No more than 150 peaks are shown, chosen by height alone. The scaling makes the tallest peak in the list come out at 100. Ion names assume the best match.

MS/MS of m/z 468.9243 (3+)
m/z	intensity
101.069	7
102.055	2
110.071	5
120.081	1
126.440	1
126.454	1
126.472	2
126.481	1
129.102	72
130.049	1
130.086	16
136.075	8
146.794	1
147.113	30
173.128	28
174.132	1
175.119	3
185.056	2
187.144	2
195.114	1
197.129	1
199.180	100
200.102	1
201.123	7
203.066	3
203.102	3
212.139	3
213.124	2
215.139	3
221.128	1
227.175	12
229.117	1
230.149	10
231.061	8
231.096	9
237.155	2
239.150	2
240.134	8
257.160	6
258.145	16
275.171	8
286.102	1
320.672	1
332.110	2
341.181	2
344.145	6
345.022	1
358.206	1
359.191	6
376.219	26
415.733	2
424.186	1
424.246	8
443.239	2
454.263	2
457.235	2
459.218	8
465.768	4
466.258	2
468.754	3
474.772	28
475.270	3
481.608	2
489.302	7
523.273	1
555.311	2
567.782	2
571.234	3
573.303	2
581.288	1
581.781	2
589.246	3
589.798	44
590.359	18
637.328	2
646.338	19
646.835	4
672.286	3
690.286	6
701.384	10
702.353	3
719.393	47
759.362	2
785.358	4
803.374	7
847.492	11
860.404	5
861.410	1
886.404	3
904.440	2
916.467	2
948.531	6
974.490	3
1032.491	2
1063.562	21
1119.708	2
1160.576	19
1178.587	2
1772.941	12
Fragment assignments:
  147.11 y1+
  275.17 y2+
  376.22 y3+
  489.30 y4+
  590.36 y5+
  719.39 y6+
  847.49 y7+
  424.25 y7++
  948.53 y8+
  474.77 y8++
  1063.56 y9+
  1178.59 y10+
  589.80 y10++
  646.34 y11++
  227.18 b2+
  457.24 b4+
  916.47 b8+
  129.10 y1-H2O+
  130.09 y1-NH3+
  257.16 y2-H2O+
  258.15 y2-NH3+
  358.21 y3-H2O+
  359.19 y3-NH3+
  701.38 y6-H2O+
  415.73 y7-NH3++
  465.77 y8-H2O++
  466.26 y8-NH3++
  523.27 y9-H2O++
  1160.58 y10-H2O+
  581.29 y10-NH3++
  637.33 y11-H2O++
  199.18 a2+
  187.14 int TI-CO
  197.13 int TI-H2O
  201.12 int ID-CO
  203.07 int DD-CO
  203.10 int ET-CO
  212.14 int TK-H2O
  215.14 int TI
  229.12 int ID
  230.15 int TK
  231.06 int DD
  231.10 int ET
  332.11 int DDT
  344.15 int IDD
  101.07 imm. Q
  102.06 imm. E
  475.27 y8++ isotope
  646.84 y11++ isotope
Top hit: LIDDTKETITQK
Probability: 0.99
Elemental formula: C60H105N15O23; Theoretical neutral mass: 1403.7508 Da; Mass error: +0.2 ppm; Intensity explained: 79%; Backbone bonds with an ion: 11 of 11; Protein match: 5',5'''-P-1,P-4-tetraphosphate phosphorylase 2 (SMACR_12879, A0A8S8ZGK1); Residues: 228-239; Observed mass: 1403.751 Da; Stretches of unproven order: none

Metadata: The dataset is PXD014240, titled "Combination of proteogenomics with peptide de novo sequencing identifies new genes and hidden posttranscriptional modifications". Sampled organism(s): Sordaria macrospora. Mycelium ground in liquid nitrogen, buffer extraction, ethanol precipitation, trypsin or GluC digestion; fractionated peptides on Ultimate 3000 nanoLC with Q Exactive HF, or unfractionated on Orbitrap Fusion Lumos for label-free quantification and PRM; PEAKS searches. Sample details: strain: R19027 (wild type); genotype: wild type; genome: PRJNA391581; material: mycelium; time: 7 days; medium: BMM liquid medium; method: trypsin digestion, pH 8. Digestion was done with trypsin.